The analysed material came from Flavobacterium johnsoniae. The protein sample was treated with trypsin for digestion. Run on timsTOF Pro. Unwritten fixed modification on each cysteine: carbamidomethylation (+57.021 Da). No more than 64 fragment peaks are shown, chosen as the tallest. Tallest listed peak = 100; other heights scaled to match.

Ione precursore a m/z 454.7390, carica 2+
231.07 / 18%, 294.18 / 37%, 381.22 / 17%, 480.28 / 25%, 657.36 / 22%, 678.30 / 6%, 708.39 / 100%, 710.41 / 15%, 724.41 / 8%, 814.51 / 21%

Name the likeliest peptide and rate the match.
- AELDVSFK, probability 99%

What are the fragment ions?
y2 294.18, y3 381.22, y4 480.28, y6 708.39

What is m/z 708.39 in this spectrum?
The peak at m/z 708.39 is y6: the last 6 residues (LDVSFK), charge 1+.

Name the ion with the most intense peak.
You are looking at y6 at m/z 708.39, which corresponds to the last 6 residues (LDVSFK), charge 1+.

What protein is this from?
GTPase Obg (obg, A5FMX0), residues 298 to 305.

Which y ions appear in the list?
y2, y3, y4 and y6.